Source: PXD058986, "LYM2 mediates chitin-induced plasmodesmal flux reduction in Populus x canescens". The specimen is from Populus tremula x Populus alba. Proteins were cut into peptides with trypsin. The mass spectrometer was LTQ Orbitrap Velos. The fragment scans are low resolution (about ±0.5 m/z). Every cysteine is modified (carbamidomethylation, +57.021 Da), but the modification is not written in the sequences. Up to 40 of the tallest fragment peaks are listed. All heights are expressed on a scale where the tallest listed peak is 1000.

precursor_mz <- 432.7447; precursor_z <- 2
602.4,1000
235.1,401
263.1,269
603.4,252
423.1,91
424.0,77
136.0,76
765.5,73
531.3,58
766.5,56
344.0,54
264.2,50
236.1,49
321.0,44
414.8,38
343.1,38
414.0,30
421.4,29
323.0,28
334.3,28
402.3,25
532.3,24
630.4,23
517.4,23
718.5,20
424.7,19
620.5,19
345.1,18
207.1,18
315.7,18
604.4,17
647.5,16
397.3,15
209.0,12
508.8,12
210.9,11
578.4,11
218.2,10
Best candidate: VYAEALAK
Match confidence: very high, 99%
Molecular formula: C40H65N9O12; Mass error: -0.5 ppm; Backbone bonds with an ion: 5 of 7; Residues whose order the peaks leave open: A5-L6, A7-K8
Peak identities:
ion	m/z
y2	218.2
a2	235.1
b2	263.1
b3	334.3
y4	402.3
y5	531.3
y5 M+1	532.3
y6	602.4
y6 M+1	603.4
y7	765.5